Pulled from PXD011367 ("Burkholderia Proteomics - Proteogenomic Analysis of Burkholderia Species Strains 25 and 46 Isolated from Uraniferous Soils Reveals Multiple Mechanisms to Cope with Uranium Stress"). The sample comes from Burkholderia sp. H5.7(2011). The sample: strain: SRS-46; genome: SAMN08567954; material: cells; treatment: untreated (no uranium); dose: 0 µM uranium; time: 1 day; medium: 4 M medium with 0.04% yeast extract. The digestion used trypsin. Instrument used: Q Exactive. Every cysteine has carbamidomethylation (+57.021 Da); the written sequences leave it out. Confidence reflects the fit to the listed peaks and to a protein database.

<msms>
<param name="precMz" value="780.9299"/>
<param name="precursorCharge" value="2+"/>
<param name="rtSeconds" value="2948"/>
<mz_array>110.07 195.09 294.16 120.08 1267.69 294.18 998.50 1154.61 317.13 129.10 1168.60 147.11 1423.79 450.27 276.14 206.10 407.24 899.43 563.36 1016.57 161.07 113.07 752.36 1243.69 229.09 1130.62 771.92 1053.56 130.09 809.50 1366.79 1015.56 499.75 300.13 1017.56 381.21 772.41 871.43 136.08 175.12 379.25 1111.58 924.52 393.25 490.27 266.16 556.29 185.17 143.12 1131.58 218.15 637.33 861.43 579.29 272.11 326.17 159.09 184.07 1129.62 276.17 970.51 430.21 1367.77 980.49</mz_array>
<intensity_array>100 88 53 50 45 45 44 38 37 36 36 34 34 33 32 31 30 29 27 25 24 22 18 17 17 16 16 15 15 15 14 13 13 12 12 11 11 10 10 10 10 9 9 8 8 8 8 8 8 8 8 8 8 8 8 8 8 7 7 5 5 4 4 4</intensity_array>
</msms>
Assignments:
* 147.11 = y(1) +K
* 294.18 = y(2) +F
* 393.25 = y(3) +V
* 450.27 = y(4) +G
* 563.36 = y(5) +L
* 809.50 = y(7) +FV
* 924.52 = y(8) +D
* 1053.56 = y(9) +E
* 1154.61 = y(10) +T
* 1366.79 = y(12) +VI
* 1423.79 = y(13) +G
* 195.09 = b(2) +HG
* 294.16 = b(3) +V
* 407.24 = b(4) +I
* 637.33 = b(6) +TE
* 752.36 = b(7) +D
* 899.43 = b(8) +F
* 998.50 = b(9) +V
* 499.75 = b(9)(2+)
* 1111.58 = b(10) +L
* 556.29 = b(10)(2+)
* 1168.60 = b(11) +G
* 1267.69 = b(12) +V
* 129.10 = y(1)-H2O
* 130.09 = y(1)-NH3
* 276.17 = y(2)-H2O
* 276.14 = b(3)-H2O
* 490.27 = b(5)-H2O
* 980.49 = b(9)-H2O
* 266.16 = a(3)
* 379.25 = a(4)
* 871.43 = a(8)
* 970.51 = a(9)
* 771.92 = parent-H2O(2+)
* 772.41 = parent-NH3(2+)
* 110.07 = imm(H)
* 120.08 = imm(F)
Candidate peptides:
* HGVITEDFVLGVFK, 99%
Molecular formula: C74H113N17O20
Calculated mass: 1559.8348 Da
Precursor error: +6.7 ppm
Backbone bonds with an ion: 13 of 13
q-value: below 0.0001
Protein match: Malate synthase G (glcB, A0AB73G1G5)
Residues: 646-659